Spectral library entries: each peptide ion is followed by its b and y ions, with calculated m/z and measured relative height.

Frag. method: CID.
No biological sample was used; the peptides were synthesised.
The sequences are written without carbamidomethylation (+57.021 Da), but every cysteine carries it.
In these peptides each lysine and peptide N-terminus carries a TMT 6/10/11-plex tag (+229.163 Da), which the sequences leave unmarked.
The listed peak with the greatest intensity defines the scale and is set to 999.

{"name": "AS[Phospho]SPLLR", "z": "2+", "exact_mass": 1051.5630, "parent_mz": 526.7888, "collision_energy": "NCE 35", "MZ": [585.3719, 498.3398, 878.4586, 468.2057, 175.1190, 765.3745, 288.2030, 301.2073, 555.2377, 401.2871, 652.2905, 752.3702, 376.6888], "i": [999, 390, 270, 230, 170, 140, 70, 70, 60, 50, 30, 30, 20], "ann": ["y5", "y4", "b6", "b2", "y1", "b5", "y2", "b1", "b3", "y3", "b4", "y6", "y6++"]}

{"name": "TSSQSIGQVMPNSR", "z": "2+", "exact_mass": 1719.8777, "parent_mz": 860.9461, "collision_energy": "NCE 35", "MZ": [888.4356, 1248.6455, 473.2467, 1117.6051, 833.4566, 604.2872, 1018.5367, 1001.5197, 720.3726, 1088.5518, 633.3405, 1390.6743, 376.1939, 703.3556, 1546.7733, 831.4141, 1303.6423, 505.2820, 890.4781, 1216.6102, 331.2179, 418.2499, 1345.6984, 544.7795, 1459.7412, 652.3248], "i": [999, 809, 666, 666, 619, 500, 476, 452, 428, 404, 380, 357, 309, 309, 238, 214, 190, 166, 166, 143, 119, 119, 95, 48, 48, 24], "ann": ["y8", "b10", "y4", "b9", "b6", "y5", "b8", "y9", "b5", "y10", "b4", "y13", "y3", "y6", "b13", "y7", "y12", "b3", "b7", "y11", "b1", "b2", "b11", "y10++", "b12", "y12++"]}

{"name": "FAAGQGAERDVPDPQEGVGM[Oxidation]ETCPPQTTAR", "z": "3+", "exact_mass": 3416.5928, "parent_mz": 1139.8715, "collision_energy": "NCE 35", "MZ": [772.3887, 1874.8372, 616.8147, 666.3489, 949.4657, 1543.7703, 770.4155, 1520.6832, 1324.5996, 937.9222, 961.4941, 1027.5106, 1031.4939, 1043.9620, 1229.0603, 1232.6221, 1331.6906, 1364.5933, 1485.6816, 377.2386, 448.2757, 519.3129, 559.3012, 704.3929, 714.8753, 884.9444, 930.4462, 977.9764], "i": [999, 270, 150, 50, 50, 50, 40, 40, 30, 20, 20, 20, 20, 20, 20, 20, 20, 20, 20, 10, 10, 10, 10, 10, 10, 10, 10, 10], "ann": ["b13++", "y17", "b10++", "b11++", "b16++", "b13", "y7", "y14", "b23++", "y17++", "b8", "b18++", "y9", "y19++", "y22++", "b10", "b11", "y12", "b26++", "b1", "b2", "b3", "b9++", "b5", "b12++", "b15++", "y8", "b17++"]}